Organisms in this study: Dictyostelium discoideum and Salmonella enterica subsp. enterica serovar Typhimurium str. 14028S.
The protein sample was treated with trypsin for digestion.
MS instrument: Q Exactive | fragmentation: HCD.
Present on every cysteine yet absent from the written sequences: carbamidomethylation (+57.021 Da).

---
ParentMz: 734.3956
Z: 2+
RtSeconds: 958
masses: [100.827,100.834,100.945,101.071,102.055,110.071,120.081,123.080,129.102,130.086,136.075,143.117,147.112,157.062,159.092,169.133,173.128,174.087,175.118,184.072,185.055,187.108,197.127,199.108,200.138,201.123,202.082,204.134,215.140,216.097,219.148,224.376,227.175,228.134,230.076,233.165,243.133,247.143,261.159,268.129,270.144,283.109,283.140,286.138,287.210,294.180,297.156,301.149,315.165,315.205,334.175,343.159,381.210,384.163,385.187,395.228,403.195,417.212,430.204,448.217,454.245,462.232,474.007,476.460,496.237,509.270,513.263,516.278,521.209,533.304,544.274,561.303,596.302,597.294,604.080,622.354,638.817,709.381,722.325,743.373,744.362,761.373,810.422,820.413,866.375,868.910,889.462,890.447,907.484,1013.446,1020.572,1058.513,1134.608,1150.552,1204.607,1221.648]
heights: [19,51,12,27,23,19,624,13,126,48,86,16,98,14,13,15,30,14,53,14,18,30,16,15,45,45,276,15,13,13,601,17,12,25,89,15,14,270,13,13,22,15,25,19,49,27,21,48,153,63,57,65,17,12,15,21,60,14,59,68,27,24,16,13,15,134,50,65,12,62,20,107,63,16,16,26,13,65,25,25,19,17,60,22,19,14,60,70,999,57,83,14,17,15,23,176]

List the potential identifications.
1) FVSNLPTSLNTFK (very high, 99%)

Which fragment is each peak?
120.081 is immonium F; 129.102 is y1-H2O; 130.086 is y1-NH3; 147.112 is y1; 173.128 is internal SL-CO; 174.087 is internal SN-CO; 184.072 is internal SN-H2O; 187.108 is internal VS; 199.108 is internal PT; 200.138 is internal NL-CO; 201.123 is internal SL; 202.082 is internal SN; 216.097 is internal NT; 219.148 is a2; 228.134 is internal NL; 247.143 is b2; 268.129 is internal PTS-H2O; 283.140 is internal VSN-H2O; 286.138 is internal PTS; 294.180 is y2; 297.156 is internal SNL-H2O; 301.149 is internal VSN; 315.165 is internal SNL; 334.175 is b3; 395.228 is y3; 430.204 is b4-H2O; 448.217 is b4; 454.245 is y8(2+); 509.270 is y4; 513.263 is internal PTSLN; 533.304 is a5; 544.274 is b5-NH3; 561.303 is b5; 622.354 is y5; 709.381 is y6; 907.484 is y8; 1020.572 is y9; 1134.608 is y10; 1204.607 is y11-NH3; 1221.648 is y11